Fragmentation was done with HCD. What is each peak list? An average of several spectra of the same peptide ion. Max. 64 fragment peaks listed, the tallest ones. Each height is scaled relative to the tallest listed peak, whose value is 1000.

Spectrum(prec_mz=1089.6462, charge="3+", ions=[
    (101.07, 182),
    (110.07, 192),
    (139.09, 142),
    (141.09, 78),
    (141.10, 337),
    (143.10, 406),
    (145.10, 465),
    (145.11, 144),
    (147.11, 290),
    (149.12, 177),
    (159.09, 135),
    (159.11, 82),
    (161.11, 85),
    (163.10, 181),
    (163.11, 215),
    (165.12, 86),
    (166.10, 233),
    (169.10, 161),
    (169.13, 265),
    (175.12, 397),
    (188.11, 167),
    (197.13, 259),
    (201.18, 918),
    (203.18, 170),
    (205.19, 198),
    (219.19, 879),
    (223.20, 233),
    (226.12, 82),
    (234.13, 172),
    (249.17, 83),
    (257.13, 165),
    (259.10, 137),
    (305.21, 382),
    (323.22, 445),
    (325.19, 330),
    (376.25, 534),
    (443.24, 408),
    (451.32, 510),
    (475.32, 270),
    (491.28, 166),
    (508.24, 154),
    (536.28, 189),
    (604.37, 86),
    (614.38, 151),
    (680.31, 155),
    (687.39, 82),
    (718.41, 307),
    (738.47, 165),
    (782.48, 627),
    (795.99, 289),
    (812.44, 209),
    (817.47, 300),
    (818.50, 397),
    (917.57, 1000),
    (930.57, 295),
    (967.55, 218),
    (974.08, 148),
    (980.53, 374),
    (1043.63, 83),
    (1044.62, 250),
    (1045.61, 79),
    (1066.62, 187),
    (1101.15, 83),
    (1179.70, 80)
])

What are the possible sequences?
(+304.21)-AVQDVILK(+304.21)N(+0.98)GALNAAIVGQPAYK(+304.21), strong, 95%

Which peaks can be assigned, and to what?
[(782.48, "y4"), (376.25, "b1"), (451.32, "y1"), (305.21, "whole tag"), (718.41, "b4"), (817.47, "b5"), (930.57, "b6"), (795.99, "b9^2"), (475.32, "b2"), (1044.62, "b15^2"), (967.55, "y6"), (1066.62, "y7"), (101.07, "imm(Q)"), (738.47, "b8^2"), (257.13, "NAA internal"), (614.38, "y2"), (1043.63, "b7"), (1101.15, "b16^2"), (1179.70, "y8")]

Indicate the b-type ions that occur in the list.
b1, b2, b4, b5, b6, b7, b8, b9, b15 and b16.